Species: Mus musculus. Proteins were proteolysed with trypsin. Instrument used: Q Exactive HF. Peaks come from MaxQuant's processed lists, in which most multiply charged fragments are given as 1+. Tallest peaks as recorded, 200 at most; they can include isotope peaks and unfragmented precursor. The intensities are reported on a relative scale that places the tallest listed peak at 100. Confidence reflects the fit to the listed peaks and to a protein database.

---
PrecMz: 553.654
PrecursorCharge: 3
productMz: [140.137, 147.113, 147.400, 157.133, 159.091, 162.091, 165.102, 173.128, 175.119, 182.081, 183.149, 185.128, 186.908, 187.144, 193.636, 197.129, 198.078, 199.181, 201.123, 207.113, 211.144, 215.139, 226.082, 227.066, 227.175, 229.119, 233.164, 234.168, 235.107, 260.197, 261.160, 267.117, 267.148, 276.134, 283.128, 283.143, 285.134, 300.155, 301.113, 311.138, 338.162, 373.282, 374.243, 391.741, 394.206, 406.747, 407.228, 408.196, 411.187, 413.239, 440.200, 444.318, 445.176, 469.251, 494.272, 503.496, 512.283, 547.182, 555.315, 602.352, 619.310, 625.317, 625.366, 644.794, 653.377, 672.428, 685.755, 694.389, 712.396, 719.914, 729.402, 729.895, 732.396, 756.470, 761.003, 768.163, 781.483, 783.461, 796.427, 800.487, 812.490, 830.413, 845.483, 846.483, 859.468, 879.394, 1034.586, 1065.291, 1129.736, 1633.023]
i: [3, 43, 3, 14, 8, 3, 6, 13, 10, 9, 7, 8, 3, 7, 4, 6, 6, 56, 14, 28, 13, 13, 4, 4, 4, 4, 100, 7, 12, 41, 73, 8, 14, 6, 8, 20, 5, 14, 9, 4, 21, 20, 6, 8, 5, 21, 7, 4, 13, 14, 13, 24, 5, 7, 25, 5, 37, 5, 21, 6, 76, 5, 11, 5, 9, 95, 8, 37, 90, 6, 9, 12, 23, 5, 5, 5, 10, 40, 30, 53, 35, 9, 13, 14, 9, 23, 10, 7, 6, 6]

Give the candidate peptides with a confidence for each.
1. KGPQTLSFQDIALLK: 99%

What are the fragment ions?
y1+ +K	147.113
y2+ +L	260.197
y3+ +L	373.282
y3++	187.144
y4+ +A	444.318
y6+ +DI	672.428
y7+ +Q	800.487
y9+ +SF	1034.586
b5+	512.283
b6+ +L	625.366
b7+ +S	712.396
b8+ +F	859.468
y7-NH3+	783.461
y7-H2O++	391.741
b4-NH3+	394.206
b7-H2O+	694.389
internal-DIA	300.155
internal-DIAL	413.239